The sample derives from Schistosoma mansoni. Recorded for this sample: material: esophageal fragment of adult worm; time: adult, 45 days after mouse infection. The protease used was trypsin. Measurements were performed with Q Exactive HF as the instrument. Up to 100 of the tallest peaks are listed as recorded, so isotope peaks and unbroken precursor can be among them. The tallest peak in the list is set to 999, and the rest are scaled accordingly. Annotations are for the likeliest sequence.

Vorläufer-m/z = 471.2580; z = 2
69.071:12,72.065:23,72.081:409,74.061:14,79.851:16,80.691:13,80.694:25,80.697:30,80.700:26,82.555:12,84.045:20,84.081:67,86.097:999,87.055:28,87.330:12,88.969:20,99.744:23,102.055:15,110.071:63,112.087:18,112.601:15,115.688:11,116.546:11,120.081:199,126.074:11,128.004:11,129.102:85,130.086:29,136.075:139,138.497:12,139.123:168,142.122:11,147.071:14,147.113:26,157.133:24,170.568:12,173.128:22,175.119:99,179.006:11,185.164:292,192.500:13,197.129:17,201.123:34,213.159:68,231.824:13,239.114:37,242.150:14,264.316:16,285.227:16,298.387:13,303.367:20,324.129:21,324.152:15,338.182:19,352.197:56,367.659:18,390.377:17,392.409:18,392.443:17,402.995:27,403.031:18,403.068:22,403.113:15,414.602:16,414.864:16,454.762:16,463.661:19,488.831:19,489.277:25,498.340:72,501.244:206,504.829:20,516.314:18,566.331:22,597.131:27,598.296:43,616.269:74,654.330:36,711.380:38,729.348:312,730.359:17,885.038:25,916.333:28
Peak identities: 175.119 [y1], 338.182 [y2], 501.244 [y3], 616.269 [y4], 729.348 [y5], 213.159 [b2], 185.164 [a2], 72.081 [V immonium], 86.097 [L/I immonium], 112.087 [R-NH3 immonium], 136.075 [Y immonium]
Candidate: LVLDYYR
ID confidence: 0.99
Lower-ranked matches: none found
Precursor error: -0.4 ppm
Share of listed intensity explained: 57%
Neutral mass: 940.501 Da
Residues the ladder does not order: L1-V2